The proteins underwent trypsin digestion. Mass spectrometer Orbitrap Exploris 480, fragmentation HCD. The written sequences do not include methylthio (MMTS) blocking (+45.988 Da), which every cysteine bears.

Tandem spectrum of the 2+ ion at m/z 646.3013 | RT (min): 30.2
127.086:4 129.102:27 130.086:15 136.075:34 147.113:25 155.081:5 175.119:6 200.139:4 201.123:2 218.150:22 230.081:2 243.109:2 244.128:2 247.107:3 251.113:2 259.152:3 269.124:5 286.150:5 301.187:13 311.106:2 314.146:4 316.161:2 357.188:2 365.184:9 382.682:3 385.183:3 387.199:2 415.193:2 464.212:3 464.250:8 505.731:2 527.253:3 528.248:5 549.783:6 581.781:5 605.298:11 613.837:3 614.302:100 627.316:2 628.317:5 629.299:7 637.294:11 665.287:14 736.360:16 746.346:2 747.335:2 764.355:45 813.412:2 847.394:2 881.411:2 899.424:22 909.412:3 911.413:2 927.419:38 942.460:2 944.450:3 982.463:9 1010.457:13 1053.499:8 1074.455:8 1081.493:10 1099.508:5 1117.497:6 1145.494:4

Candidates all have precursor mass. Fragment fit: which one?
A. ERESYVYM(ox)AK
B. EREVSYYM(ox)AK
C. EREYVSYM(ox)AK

A, i.e. ERESYVYM(ox)AK.

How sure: 0.99
Fragment matches:
147.113 y(1)
218.150 y(2)
365.184 y(3)
528.248 y(4)
627.316 y(5)
581.781 y(9)^2
286.150 b(2)
415.193 b(3)
665.287 b(5)
764.355 b(6)
382.682 b(6)^2
927.419 b(7)
464.212 b(7)^2
1074.455 b(8)
1145.494 b(9)
129.102 y(1)-18
130.086 y(1)-17
200.139 y(2)-18
201.123 y(2)-17
301.187 y(3)-64
464.250 y(4)-64
813.412 y(7)-64
942.460 y(8)-64
549.783 y(9)-64^2
269.124 b(2)-17
746.346 b(6)-18
747.335 b(6)-17
909.412 b(7)-18
1010.457 b(8)-64
1081.493 b(9)-64
387.199 a(3)
736.360 a(6)
899.424 a(7)
1117.497 a(9)
614.302 prec-64^2
637.294 prec-18^2
311.106 int YM(ox)
136.075 imm Y